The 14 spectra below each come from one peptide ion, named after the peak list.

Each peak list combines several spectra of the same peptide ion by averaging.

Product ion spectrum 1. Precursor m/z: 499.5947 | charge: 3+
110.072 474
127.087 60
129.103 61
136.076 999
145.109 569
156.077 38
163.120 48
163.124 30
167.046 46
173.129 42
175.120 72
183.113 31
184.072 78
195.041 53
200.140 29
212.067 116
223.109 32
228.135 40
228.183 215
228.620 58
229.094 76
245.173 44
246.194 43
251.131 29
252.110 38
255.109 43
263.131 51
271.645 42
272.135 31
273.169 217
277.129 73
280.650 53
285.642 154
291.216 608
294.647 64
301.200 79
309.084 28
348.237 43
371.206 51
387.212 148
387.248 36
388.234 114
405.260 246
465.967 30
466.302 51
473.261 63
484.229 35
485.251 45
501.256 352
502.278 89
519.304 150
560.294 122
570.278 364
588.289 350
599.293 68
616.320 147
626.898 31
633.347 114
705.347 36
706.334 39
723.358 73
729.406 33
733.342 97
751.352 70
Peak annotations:
imm(Y)	136.076
whole tag	145.109
int(LN-CO)	200.140
int(LN)	228.135
int(NN)	229.094
a1	245.173
b1	273.169
y1	291.216
b2	387.212
y2-H2O	387.248
y2-NH3	388.234
y2	405.260
a3	473.261
b3-NH3	484.229
b3	501.256
y3-NH3	502.278
y3	519.304
a4	560.294
b4-H2O	570.278
b4	588.289
y4-NH3	616.320
y4	633.347
a5	723.358
y5-NH3	729.406
b5-H2O	733.342
b5	751.352
Ranking:
1) (itraq4)-QNNSYLNNNK(itraq4) (0.99)
Chemical formula: C57[13C]6H101N19[15N]2O21

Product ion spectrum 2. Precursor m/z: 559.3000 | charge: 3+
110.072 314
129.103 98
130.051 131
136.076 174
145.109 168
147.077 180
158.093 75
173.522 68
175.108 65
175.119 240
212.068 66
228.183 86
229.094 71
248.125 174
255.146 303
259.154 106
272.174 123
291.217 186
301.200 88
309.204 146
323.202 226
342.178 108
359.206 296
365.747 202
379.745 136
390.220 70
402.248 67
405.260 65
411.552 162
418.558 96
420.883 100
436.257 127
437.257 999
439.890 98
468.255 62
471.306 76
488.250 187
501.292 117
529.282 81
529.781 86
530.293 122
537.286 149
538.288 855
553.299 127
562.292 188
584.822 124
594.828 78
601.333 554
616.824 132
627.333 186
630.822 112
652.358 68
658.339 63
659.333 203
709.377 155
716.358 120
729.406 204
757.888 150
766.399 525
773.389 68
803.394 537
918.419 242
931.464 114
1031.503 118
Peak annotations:
whole tag	145.109
y1-NH3	158.093
y1	175.119
y2-NH3	255.146
b1	259.154
y2	272.174
b3(2+)	323.202
y3-NH3	342.178
y3	359.206
b4(2+)	379.745
b5(2+)	437.257
y4	488.250
b7-H2O(2+)	529.282
b7-NH3(2+)	529.781
b7(2+)	538.288
precursor-H2O(3+)	553.299
b8(2+)	594.828
y5	601.333
y10(2+)	652.358
y11(2+)	709.377
y6	716.358
y7	803.394
y8	918.419
y9	1031.503
Ranking:
1) (itraq4)-NNK(itraq4)LDSDIESPR (0.99)
Chemical formula: C64[13C]6H118N20[15N]2O25

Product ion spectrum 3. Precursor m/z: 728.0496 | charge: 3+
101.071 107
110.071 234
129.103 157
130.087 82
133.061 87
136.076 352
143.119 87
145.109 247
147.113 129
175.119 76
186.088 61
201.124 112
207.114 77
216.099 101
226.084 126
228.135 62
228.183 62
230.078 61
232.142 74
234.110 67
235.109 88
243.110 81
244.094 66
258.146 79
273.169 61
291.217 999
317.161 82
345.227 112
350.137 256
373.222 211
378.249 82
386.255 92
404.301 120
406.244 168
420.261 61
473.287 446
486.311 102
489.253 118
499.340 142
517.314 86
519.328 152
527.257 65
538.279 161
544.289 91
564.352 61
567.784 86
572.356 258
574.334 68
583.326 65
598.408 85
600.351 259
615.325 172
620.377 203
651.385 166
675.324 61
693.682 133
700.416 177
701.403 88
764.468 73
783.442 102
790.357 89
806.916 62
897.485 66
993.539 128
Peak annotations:
imm(Q)	101.071
imm(Y)	136.076
whole tag	145.109
b1	232.142
y1	291.217
b2	345.227
y2	406.244
b3	473.287
y3	519.328
b4	572.356
y4	620.377
b5	700.416
y5	783.442
y6	897.485
Ranking:
1) (itraq4)-SIQVQNQQNTNYTLDK(itraq4) (0.99)
Chemical formula: C87[13C]6H152N26[15N]2O32

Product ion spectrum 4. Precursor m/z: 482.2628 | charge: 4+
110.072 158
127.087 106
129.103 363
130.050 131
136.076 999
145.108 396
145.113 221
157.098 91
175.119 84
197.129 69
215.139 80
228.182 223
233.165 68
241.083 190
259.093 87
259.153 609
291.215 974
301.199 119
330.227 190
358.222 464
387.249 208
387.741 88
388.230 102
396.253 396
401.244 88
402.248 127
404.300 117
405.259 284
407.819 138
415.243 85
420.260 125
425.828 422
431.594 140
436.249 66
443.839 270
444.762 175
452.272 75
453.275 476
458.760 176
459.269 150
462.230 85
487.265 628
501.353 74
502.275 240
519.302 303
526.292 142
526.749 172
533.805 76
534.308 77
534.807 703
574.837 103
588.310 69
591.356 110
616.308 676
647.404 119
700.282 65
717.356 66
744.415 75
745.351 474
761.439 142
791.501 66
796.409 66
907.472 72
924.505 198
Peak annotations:
imm(Y)	136.076
whole tag	145.108
int(EE-H2O)	241.083
int(EE)	259.093
b1	259.153
y1	291.215
a2	330.227
b2	358.222
y2-H2O	387.249
y4-NH3(2+)	387.741
y2-NH3	388.230
y4(2+)	396.253
y2	405.259
y5-NH3(2+)	444.762
y5(2+)	453.275
a3	459.269
b3	487.265
y3-NH3	502.275
y3	519.302
y6-NH3(2+)	526.292
y6(2+)	534.807
a4	588.310
b4	616.308
a5	717.356
b5	745.351
y4	791.501
Ranking:
1) (itraq4)-NVEEEIYNK(itraq4)NNK(itraq4) (0.99)
Chemical formula: C75[13C]9H136N21[15N]3O27

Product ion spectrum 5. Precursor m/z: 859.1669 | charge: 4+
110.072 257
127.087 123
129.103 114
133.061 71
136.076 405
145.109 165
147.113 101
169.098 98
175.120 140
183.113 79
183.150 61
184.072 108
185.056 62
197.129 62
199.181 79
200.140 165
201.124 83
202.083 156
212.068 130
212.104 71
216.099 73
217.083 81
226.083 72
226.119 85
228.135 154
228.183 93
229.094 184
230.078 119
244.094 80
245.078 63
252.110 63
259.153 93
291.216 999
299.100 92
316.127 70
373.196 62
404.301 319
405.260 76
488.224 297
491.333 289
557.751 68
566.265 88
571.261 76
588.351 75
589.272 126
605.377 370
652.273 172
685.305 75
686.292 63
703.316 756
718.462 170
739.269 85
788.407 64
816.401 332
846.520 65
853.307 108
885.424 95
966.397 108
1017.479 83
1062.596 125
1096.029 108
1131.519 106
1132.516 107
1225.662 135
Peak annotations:
imm(H)	110.072
imm(Y)	136.076
whole tag	145.109
int(IS-H2O)	183.113
int(SN-H2O)	184.072
int(NI-CO)	200.140
int(IS)	201.124
int(SN)	202.083
int(TN)	216.099
int(DT)	217.083
int(NI)	228.135
int(NN)	229.094
int(ND)	230.078
int(HN)	252.110
b1	259.153
y1	291.216
int(SNN)	316.127
b2	373.196
y2	404.301
b3	488.224
y3	491.333
b4-H2O	571.261
y4-NH3	588.351
b4	589.272
y4	605.377
b5-H2O	685.305
b5-NH3	686.292
b5	703.316
y5	718.462
a6	788.407
b6	816.401
y6	846.520
b7-H2O	885.424
b8	1017.479
y8	1062.596
b9	1131.519
b9 isotope	1132.516
y9	1225.662
Ranking:
1) (itraq4)-NNDTNISNNINGEANDHNIYSEQLNSLK(itraq4) (0.99)
Chemical formula: C136[13C]6H225N43[15N]2O54

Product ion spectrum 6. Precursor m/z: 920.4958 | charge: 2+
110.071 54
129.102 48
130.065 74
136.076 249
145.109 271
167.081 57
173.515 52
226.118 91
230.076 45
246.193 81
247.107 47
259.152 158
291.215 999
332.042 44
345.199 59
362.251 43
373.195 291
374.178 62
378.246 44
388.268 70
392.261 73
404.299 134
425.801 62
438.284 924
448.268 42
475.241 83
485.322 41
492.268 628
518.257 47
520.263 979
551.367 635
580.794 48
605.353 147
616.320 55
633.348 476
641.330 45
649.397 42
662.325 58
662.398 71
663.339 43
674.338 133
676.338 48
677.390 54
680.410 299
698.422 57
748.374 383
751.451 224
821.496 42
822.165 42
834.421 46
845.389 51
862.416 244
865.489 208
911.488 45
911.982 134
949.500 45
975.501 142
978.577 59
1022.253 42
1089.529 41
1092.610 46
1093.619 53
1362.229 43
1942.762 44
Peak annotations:
whole tag	145.109
int(DN)	230.076
b1	259.152
y1	291.215
a2	345.199
b2	373.195
y2	438.284
a3	492.268
b3	520.263
y3	551.367
a4	605.353
b4-NH3	616.320
b4	633.348
y4-H2O	662.398
y4	680.410
b5	748.374
y5	751.451
a6	834.421
b6-NH3	845.389
b6	862.416
y6	865.489
precursor-H2O(2+)	911.488
precursor-NH3(2+)	911.982
b7	975.501
y7	978.577
y8	1092.610
y8 isotope	1093.619
Ranking:
1) (itraq4)-NNFIDNLNAELFK(itraq4) (0.99)
Chemical formula: C78[13C]6H130N20[15N]2O24

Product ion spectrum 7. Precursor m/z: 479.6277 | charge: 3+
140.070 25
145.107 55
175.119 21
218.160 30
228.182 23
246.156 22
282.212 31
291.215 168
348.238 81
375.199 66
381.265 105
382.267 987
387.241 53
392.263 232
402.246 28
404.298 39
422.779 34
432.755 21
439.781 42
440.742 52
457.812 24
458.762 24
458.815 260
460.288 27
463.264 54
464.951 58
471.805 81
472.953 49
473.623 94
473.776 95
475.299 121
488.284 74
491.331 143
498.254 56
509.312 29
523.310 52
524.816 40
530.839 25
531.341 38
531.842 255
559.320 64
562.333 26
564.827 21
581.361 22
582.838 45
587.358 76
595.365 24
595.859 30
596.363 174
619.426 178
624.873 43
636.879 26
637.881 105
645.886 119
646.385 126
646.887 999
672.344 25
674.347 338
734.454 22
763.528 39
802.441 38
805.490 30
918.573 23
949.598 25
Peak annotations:
whole tag	145.107
a1	218.160
b1	246.156
y1	291.215
b2	375.199
y4(2+)	382.267
y2	392.263
y5(2+)	439.781
a3	460.288
precursor-H2O(3+)	473.623
b6(2+)	473.776
y6(2+)	475.299
b3	488.284
y3	491.331
b7(2+)	523.310
y7(2+)	531.842
b4	559.320
b8-H2O(2+)	564.827
y8-H2O(2+)	587.358
y8(2+)	596.363
b5	674.347
y4	763.528
y6	949.598
Ranking:
1) (itraq4)-TELADK(itraq4)VTK(itraq4) (0.99)
Chemical formula: C55[13C]9H113N14[15N]3O19

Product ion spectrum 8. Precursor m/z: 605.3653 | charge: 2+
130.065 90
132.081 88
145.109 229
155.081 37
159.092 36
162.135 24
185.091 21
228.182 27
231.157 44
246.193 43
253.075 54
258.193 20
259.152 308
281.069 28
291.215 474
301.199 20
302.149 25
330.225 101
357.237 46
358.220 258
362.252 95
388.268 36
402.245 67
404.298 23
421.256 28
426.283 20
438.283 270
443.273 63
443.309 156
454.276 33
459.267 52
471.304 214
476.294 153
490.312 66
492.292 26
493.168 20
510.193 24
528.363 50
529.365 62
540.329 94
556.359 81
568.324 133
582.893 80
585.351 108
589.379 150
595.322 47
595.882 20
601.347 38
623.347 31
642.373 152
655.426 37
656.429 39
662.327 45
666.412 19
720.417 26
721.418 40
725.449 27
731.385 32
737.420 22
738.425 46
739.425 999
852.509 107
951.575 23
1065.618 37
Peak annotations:
whole tag	145.109
int(PG)	155.081
a1	231.157
b1	259.152
y1	291.215
int(PGF)	302.149
a2	330.225
b2	358.220
y2-NH3	421.256
y2	438.283
a3	443.309
b3-NH3	454.276
b3	471.304
y7(2+)	476.294
y3-NH3	568.324
y3	585.351
y4	642.373
y5	739.425
y6	852.509
y7	951.575
Ranking:
1) (itraq4)-NVLPGFFK(itraq4) (0.99)
Chemical formula: C54[13C]6H92N12[15N]2O12

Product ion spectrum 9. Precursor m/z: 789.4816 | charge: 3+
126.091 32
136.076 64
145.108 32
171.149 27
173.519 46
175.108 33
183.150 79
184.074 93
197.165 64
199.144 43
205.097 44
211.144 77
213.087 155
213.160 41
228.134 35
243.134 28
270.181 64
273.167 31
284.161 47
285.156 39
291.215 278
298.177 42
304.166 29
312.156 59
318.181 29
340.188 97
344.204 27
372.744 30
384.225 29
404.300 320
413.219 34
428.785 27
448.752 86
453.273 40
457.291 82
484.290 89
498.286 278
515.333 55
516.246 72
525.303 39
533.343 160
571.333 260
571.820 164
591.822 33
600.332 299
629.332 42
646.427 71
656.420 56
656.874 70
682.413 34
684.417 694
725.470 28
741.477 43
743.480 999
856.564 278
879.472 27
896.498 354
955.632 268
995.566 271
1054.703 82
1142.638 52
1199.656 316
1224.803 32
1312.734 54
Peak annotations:
whole tag	145.108
int(VV-CO)	171.149
int(LP-CO)	183.150
int(VV)	199.144
int(FG)	205.097
int(LP)	211.144
int(PD)	213.087
int(LV)	213.160
int(LN)	228.134
int(LE)	243.134
int(GLV)	270.181
b1	273.167
y1	291.215
int(VFG)	304.166
int(PDV)	312.156
int(FGL)	318.181
int(PLE)	340.188
b2	344.204
y2	404.300
y6(2+)	428.785
int(LPLE)	453.273
b3	457.291
y3-H2O	515.333
int(PDVFG)	516.246
y3	533.343
b4	571.333
int(PDVFGL)	629.332
y4	646.427
a5	656.420
b5	684.417
y5-H2O	725.470
y5	743.480
y6	856.564
b7-NH3	879.472
b7	896.498
y7	955.632
b8	995.566
y8	1054.703
b9	1142.638
b10	1199.656
y10	1224.803
b11	1312.734
Ranking:
1) (itraq4)-QALNLPDVFGLVVLPLELK(itraq4) (0.99)
Chemical formula: C107[13C]6H188N24[15N]2O28

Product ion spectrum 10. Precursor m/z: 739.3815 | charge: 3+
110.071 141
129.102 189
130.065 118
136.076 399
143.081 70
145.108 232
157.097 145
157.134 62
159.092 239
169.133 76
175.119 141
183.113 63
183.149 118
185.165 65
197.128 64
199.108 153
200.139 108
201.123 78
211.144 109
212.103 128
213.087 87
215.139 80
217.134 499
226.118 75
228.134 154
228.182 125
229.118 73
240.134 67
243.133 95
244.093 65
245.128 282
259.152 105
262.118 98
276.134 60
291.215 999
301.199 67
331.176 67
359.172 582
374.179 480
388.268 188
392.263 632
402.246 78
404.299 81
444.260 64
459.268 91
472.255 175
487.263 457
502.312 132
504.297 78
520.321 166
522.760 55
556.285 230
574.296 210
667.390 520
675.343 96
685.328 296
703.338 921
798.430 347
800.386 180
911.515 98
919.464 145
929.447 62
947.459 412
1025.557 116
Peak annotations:
whole tag	145.108
int(LS-H2O)	183.113
int(NL-CO)	200.139
int(LS)	201.123
int(PF-CO)	217.134
int(NL)	228.134
int(DL)	229.118
int(PF)	245.128
b1	259.152
int(FN)	262.118
int(FQ)	276.134
y1	291.215
int(PFN)	359.172
b2	374.179
y2	392.263
a3	459.268
int(PFNL)	472.255
b3	487.263
y3-H2O	502.312
y3	520.321
b4-H2O	556.285
b4	574.296
y4	667.390
a5	675.343
b5-H2O	685.328
b5	703.338
y5	798.430
b6	800.386
y6	911.515
a7	919.464
b7-H2O	929.447
b7	947.459
y7	1025.557
Ranking:
1) (itraq4)-NDLSEPFPFNLMFQTK(itraq4) (0.99)
Chemical formula: C97[13C]6H154N22[15N]2O28S

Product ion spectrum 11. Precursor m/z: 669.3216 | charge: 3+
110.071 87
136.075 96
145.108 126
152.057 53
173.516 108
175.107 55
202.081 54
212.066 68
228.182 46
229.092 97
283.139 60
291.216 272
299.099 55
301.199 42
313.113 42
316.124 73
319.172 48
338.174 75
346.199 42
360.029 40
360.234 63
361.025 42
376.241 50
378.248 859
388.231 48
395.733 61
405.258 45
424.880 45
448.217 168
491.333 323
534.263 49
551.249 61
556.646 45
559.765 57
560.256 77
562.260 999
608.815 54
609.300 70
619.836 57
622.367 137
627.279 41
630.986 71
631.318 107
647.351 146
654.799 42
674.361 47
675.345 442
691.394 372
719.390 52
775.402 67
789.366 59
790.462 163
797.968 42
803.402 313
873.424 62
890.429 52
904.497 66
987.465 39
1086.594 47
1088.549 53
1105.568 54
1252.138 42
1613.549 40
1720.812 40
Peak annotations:
whole tag	145.108
int(SN)	202.081
int(NN)	229.092
y1	291.216
int(SNN)	316.124
b2	319.172
y5-H3PO4(2+)	346.199
y2-H2O	360.234
y2	378.248
y6-H3PO4(2+)	395.733
b3	448.217
y3	491.333
a4	534.263
b4	562.260
y4	622.367
a5	647.351
b5	675.345
y5-H3PO4	691.394
a6	775.402
y5	789.366
y6-H3PO4	790.462
b6	803.402
b7	890.429
y7-H3PO4	904.497
b8-NH3	987.465
y9-H3PO4	1105.568
Ranking:
1) (itraq4)-SSENIQSNNVS(ph)MISK(itraq4) (0.99)
Chemical formula: C73[13C]6H137N22[15N]2O32PS

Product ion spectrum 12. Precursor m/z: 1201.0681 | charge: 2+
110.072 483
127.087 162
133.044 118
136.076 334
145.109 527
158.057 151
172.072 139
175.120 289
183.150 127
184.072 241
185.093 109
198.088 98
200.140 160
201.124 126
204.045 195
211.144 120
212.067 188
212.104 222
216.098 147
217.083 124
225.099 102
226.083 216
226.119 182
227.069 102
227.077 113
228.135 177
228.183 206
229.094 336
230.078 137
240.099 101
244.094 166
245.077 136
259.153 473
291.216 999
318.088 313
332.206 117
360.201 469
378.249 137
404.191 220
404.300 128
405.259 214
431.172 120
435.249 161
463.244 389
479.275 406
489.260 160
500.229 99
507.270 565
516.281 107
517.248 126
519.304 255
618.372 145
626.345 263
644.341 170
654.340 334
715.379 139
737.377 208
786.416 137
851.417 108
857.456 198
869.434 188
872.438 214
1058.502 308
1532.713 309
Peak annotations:
whole tag	145.109
y1	175.120
b1	259.153
a2	332.206
b2	360.201
a3	479.275
b3-H2O	489.260
b3	507.270
y4	517.248
a4	626.345
b4	654.340
b5-H2O	737.377
b6-H2O	851.417
b6	869.434
y7	872.438
y9	1058.502
y13	1532.713
Ranking:
1) (itraq4)-NTFFTNPFTEGEQVQNNNR (0.99)
Chemical formula: C101[13C]3H153N30[15N]O35

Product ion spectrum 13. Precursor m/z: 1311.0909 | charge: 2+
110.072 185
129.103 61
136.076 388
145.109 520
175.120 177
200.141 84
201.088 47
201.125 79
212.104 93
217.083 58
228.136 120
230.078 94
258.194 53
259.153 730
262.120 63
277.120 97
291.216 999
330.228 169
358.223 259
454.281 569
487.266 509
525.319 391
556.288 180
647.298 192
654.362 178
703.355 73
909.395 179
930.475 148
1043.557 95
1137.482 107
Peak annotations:
imm(Y)	136.076
whole tag	145.109
int(EA)	201.088
int(DN)	230.078
b1	259.153
int(FE)	277.120
y1	291.216
a2	330.228
b2	358.223
y2	454.281
b3	487.266
y3	525.319
b4	647.298
y4	654.362
b6	909.395
y6	930.475
y7	1043.557
b8	1137.482
Ranking:
1) (itraq4)-NVEC(cam)FDNNYYDIFEEAYK(itraq4) (0.99)
Chemical formula: C113[13C]6H165N25[15N]2O38S

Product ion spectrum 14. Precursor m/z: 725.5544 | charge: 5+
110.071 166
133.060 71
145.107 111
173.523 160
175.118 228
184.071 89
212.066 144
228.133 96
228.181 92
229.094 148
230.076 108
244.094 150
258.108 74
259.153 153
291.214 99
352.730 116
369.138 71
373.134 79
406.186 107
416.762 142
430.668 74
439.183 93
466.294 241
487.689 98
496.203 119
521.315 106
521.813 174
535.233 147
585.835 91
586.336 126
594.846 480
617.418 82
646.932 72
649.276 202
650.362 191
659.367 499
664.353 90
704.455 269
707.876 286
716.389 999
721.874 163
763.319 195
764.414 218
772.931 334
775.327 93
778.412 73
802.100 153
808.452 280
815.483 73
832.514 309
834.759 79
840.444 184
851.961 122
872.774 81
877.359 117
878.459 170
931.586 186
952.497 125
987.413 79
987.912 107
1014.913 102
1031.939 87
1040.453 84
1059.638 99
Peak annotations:
whole tag	145.107
y1	175.118
int(LN)	228.133
int(NN)	229.094
int(ND)	230.076
int(EN)	244.094
int(EQ)	258.108
b1	259.153
y5(2+)	352.730
int(NEE)	373.134
b2	406.186
y6(2+)	416.762
y7(2+)	466.294
y8-H2O(2+)	521.315
y8-NH3(2+)	521.813
b3	535.233
y9-H2O(2+)	585.835
y9-NH3(2+)	586.336
y9(2+)	594.846
y4	617.418
b4	649.276
y10-H2O(2+)	650.362
y10(2+)	659.367
y5	704.455
y11-NH3(2+)	707.876
y11(2+)	716.389
b5	763.319
y12-NH3(2+)	764.414
y12(2+)	772.931
y19(3+)	802.100
y13(2+)	808.452
y6-NH3	815.483
y6	832.514
y20(3+)	840.444
y14(2+)	851.961
b6	877.359
y21(3+)	878.459
y7	931.586
y16(2+)	952.497
b16-NH3(2+)	1031.939
b16(2+)	1040.453
y8	1059.638
Ranking:
1) (itraq4)-NM(ox)ENNNNNDNNK(itraq4)NSSALNEEQVQSGIK(itraq4)R (0.99)
Chemical formula: C135[13C]9H239N48[15N]3O56S

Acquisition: In terms of species, the sample is from Plasmodium falciparum. Fragmentation was carried out by HCD.